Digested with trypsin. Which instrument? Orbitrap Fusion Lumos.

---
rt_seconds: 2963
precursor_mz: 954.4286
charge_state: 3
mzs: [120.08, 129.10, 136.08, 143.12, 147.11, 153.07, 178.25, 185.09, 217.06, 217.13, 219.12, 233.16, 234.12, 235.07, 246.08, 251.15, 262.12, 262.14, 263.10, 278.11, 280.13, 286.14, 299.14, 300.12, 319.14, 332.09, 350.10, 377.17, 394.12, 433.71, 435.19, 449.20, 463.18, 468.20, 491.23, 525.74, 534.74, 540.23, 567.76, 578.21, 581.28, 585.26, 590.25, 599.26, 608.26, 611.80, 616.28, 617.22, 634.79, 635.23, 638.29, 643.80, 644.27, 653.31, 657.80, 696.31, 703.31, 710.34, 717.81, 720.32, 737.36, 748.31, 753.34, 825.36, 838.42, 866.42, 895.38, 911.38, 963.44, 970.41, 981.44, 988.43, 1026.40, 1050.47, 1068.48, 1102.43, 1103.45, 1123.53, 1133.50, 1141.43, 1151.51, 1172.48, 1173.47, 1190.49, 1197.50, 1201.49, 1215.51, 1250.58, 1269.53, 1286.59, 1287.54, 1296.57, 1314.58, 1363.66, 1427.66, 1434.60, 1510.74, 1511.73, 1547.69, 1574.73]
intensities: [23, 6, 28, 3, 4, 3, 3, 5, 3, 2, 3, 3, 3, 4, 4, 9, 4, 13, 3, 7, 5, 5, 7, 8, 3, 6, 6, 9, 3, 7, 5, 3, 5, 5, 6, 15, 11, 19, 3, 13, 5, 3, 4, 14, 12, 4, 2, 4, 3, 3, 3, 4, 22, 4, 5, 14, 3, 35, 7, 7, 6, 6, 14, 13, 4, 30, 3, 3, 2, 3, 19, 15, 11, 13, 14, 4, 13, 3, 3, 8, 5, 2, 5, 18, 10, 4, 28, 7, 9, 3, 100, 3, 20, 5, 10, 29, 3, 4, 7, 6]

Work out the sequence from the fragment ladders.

Precursor: m/z 954.4286; charge: 3+; neutral mass: 2860.264 Da.

y ions read from the C-terminal end; the starting point is water plus a proton (19.018):
y1 147.11: +128.09 = K
y2 262.14: +115.03 = D
y3 377.17: +115.03 = D
y4 540.23: +163.06 = Y
y5 653.31: +113.08 = L/I
y6 710.34: +57.03 = G
y7 825.36: +115.02 = D
y8 988.43: +163.07 = Y
y9 1103.45: +115.02 = D
y10 1190.49: +87.04 = S
y11 1287.54: +97.05 = P
y12 1434.60: +147.06 = F
y13 1547.69: +113.09 = L/I
Final y -> MH+: 1313.58 = an unassigned stretch

b series read N-terminus first; origin at a proton (1.007):
b2 251.15: +250.14 = a gap that fits H + L/I (order open)
b4 468.20: +217.05 = a gap that fits C(+57.02) + G (order open)
b5 581.28: +113.08 = L/I
b6 696.31: +115.03 = D
b7 753.34: +57.03 = G
b8 866.42: +113.08 = L/I
b9 981.44: +115.02 = D
b10 1068.48: +87.04 = S
b11 1215.51: +147.03 = M(+15.99)
b12 1314.58: +99.07 = V
b13 1427.66: +113.08 = L/I
b14 1574.73: +147.07 = F

From these steps alone: [250.14 Da][217.05 Da]LDGLDSM(+15.99)VLFPSDYDGLYDDK. Leu and Ile weigh the same, so both are written L.

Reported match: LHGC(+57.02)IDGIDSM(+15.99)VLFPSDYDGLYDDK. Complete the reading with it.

250.14: LH, 250.143 by calculation
217.05: GC(+57.02), 217.052 by calculation
Total: 2860.257 Da calculated, 2860.264 Da from the precursor.

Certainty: confident
Fragment matches: y11 (1287.54), y6 (710.34), b8 (866.42), y12 (1434.60), b11 (1215.51), imm Y (136.08), imm F (120.08), y11²⁺ (644.27), b12 (1314.58), b9 (981.44), y4 (540.23), y10 (1190.49), y8 (988.43), b10-H2O²⁺ (525.74), b7 (753.34), b11-H2O²⁺ (599.26), b6 (696.31), b10 (1068.48), y7 (825.36), b10-H2O (1050.47), y9 (1103.45), y2 (262.14), int(PSDYD) (578.21), b11²⁺ (608.26), b10²⁺ (534.74), b11-H2O (1197.50), b13 (1427.66), y3 (377.17), b2 (251.15), y11-H2O (1269.53), int(PSD) (300.12), b8²⁺ (433.71), b12-CH4SO (1250.58), y12²⁺ (717.81), y13 (1547.69), b14 (1574.73), b9²⁺ (491.23), int(DSM(+15.99)) (350.10), int(DSM(+15.99)-H2O) (332.09), y1-H2O (129.10), b5 (581.28), int(IDG) (286.14), b13-CH4SO (1363.66), int(PS) (185.09), b4 (468.20), b11-CH4SO (1151.51), b12²⁺ (657.80), int(IDSM(+15.99)) (463.18), int(SM(+15.99)) (235.07), a8 (838.42), y5 (653.31), b14-CH4SO M+1 (1511.73), y1 (147.11), b14-CH4SO (1510.74), b12-H2O (1296.57), a12 (1286.59), int(SM(+15.99)-H2O) (217.06), int(PSDYDG) (635.23), int(DYD) (394.12), y8-H2O (970.41), int(YDGL) (449.20), b9-H2O (963.44), y10-H2O (1172.48)